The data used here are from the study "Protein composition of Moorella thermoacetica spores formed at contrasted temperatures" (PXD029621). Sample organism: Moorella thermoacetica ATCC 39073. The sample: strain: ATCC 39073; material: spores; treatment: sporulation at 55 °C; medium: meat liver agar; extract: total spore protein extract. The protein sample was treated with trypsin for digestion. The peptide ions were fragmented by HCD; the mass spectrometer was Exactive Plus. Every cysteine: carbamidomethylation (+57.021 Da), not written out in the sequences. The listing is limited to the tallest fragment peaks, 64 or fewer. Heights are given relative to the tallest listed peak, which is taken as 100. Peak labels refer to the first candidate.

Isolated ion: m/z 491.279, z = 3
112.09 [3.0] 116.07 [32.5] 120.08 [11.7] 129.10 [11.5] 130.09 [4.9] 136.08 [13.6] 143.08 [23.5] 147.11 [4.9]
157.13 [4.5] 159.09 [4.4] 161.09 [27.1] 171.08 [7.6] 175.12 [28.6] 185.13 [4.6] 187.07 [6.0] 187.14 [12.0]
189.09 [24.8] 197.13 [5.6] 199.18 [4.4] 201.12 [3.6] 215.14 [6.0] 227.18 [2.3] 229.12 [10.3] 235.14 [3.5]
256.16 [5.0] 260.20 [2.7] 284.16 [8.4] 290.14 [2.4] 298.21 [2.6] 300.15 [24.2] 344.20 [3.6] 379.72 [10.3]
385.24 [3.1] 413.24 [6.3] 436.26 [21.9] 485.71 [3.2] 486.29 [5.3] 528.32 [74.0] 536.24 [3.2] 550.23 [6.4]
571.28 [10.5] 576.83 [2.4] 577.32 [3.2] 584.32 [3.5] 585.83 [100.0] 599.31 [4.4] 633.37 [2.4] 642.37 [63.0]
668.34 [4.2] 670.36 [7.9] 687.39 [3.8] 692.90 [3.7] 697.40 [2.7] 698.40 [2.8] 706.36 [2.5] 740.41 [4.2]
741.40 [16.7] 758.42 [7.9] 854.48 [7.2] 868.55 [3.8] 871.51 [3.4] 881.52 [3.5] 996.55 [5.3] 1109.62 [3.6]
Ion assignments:
* 112.09 = imm R-NH3
* 143.08 = int(AA)
* 157.13 = int(AL-CO)
* 161.09 = a2+
* 171.08 = b2-H2O+
* 175.12 = y1+
* 185.13 = int(AL)
* 187.07 = int(DA)
* 187.14 = int(TI-CO)
* 189.09 = b2+
* 197.13 = int(TI-H2O)
* 199.18 = int(LI-CO)
* 201.12 = int(ID-CO)
* 215.14 = int(TI)
* 227.18 = int(LI)
* 229.12 = int(ID)
* 256.16 = int(IAA)
* 284.16 = b3-H2O+
* 290.14 = y2+
* 298.21 = int(ALI)
* 300.15 = int(IDA)
* 344.20 = y6++
* 379.72 = y7++
* 413.24 = int(IDAL)
* 436.26 = y8++
* 528.32 = y10++
* 576.83 = y11-H2O++
* 577.32 = y11-NH3++
* 585.83 = y11++
* 633.37 = y12-H2O++
* 642.37 = y12++
* 670.36 = y6-NH3+
* 687.39 = y6+
* 692.90 = y13++
* 740.41 = y7-H2O+
* 741.40 = y7-NH3+
* 758.42 = y7+
* 854.48 = y8-NH3+
* 871.51 = y8+
Rank 1: STIDALIAAGLRDR (prob. 0.99)
Mods: none | Theoretical neutral mass: 1470.8154 Da | Share of listed intensity explained: 78% | Cleavages seen: 9 of 13 | Measured neutral mass: 1470.815 Da